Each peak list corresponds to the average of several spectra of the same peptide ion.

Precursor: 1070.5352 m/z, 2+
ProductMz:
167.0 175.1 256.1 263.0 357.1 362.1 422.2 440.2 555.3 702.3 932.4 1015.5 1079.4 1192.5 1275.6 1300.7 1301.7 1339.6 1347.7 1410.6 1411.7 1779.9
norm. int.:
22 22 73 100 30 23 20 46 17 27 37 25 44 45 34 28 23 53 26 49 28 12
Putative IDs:
#1 DFVPSALAFLM[Oxidation]NNETDIVK, 90%
PTMs: oxidation on M11 | Elemental formula: C96H150N22O31S | Monoisotopic mass: 2139.0558 Da | Matched intensity: 52% | Bonds covered: 7 of 18 | Stretches of unproven order: D1-F2, P4-L7, N12-K19
Explained peaks:
| m/z | ion |
|---|---|
| 932.4 | y8 |
| 1079.4 | y9 +M[Oxidation] |
| 1192.5 | y10 +L |
| 1339.6 | y11 +F |
| 1410.6 | y12 +A |
| 263.0 | b2 +DF |
| 362.1 | b3 +V |
| 702.3 | a7 |
| 1411.7 | y12 iso1 |

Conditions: The sample originates from Zea mays. Fragmentation used: HCD. Fragment tolerance: 0.5 m/z.